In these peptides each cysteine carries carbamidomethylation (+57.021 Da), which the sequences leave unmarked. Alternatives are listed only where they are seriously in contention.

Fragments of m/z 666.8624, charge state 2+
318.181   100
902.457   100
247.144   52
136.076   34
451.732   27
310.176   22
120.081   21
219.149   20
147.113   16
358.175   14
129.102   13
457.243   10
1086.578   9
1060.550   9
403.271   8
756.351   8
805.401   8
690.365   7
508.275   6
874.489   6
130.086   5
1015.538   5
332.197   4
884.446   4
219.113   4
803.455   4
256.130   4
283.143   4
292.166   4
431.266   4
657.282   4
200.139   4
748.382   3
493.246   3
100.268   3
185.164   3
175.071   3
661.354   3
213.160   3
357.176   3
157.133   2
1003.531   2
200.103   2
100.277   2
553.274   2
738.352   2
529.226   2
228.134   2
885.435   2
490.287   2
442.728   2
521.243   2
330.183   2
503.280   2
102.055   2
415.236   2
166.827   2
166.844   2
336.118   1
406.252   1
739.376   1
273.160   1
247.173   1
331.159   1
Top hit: VFALPGSGTEQVK [high]
Modifications: none | Precursor error: +1.3 ppm | Bonds covered: 8 of 12 | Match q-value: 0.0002 | Taxon: Psylliodes chrysocephalus | Precursor neutral mass: 1331.710 Da
Assignments:
- 318.181: b3
- 902.457: y9
- 247.144: b2
- 451.732: y9++
- 120.081: immonium F
- 219.149: a2
- 147.113: y1
- 129.102: y1-H2O
- 1086.578: y11
- 403.271: a4
- 805.401: y8
- 508.275: y10++
- 130.086: y1-NH3
- 1015.538: y10
- 332.197: int. FAL
- 884.446: y9-H2O
- 219.113: int. FA
- 431.266: b4
- 200.139: int. QV-CO
- 748.382: y7
- 661.354: y6
- 357.176: int. EQV
- 529.226: int. PGSGTE
- 228.134: int. QV
- 885.435: y9-NH3
- 442.728: y9-H2O++
- 503.280: y4
- 102.055: immonium E
Another precursor seems to contribute: SSVGEAIAETELK (2+, m/z 667.35): b2 175.071, b4 331.159, y4 490.287, y6 690.365, y7 803.455, y8 874.489, y9 1003.531, y10 1060.550

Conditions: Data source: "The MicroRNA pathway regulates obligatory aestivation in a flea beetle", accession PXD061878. This sample is of Psylliodes chrysocephalus origin. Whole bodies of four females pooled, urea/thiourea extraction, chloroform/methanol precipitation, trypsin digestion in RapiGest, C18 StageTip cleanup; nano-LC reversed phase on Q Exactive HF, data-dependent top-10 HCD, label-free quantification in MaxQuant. Sample conditions: material: whole body, adult females (pool of 4). Protease for the digest: trypsin. Fragmented by HCD.